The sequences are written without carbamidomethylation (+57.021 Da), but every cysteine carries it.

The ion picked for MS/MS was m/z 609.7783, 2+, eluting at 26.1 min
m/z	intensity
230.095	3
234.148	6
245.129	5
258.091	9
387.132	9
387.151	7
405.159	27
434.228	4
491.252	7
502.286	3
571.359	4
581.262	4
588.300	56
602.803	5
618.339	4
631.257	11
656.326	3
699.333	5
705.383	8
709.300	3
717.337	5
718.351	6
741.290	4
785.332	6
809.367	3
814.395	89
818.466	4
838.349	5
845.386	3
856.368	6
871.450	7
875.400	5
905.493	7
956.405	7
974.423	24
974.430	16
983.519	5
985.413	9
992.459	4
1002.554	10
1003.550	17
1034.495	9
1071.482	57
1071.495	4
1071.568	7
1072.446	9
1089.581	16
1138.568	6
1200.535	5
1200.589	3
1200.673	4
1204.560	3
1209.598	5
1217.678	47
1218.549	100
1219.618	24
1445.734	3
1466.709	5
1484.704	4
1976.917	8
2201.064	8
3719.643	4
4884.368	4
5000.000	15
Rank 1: FPCPEPGTEGK (99%)
Modified residues: only the fixed ones; Molecular formula: C53H79N13O18S; Calculated mass: 1217.5387 Da; Share of listed intensity explained: 56%; Cleavages seen: 8 of 10; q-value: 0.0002; Measured neutral mass: 1217.542 Da; Order taken from the database: T8-G10
Annotated peaks: {"y4+": 434.23, "y5+ +G": 491.25, "y6+ +P": 588.30, "y7+ +E": 717.34, "y8+ +P": 814.40, "y9+ +C": 974.42, "y10+ +P": 1071.48, "b2+ +FP": 245.13, "b3+ +C": 405.16, "b5+ +PE": 631.26, "b7+ +PG": 785.33, "b10+ +TEG": 1072.45, "y7-H2O+": 699.33, "y9-H2O+": 956.41, "b3-H2O+": 387.15, "prec+": 1218.55, "int PC-CO": 230.10, "int PC": 258.09, "int CPE": 387.13}
Probable second peptide in the scan: KSPSLSVGDISK (2+), giving y7+ 705.38, y8+ 818.47, b9+ 871.45, y9+ 905.49, y10+ 1002.55, b11+ 1071.57, y11+ 1089.58

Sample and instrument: Taxonomy: Adineta vaga. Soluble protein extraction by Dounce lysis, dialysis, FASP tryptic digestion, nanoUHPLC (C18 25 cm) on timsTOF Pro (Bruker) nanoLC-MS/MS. Experimental condition: material: whole animal soluble protein extract. Digest: trypsin. Instrument for these spectra: timsTOF Pro.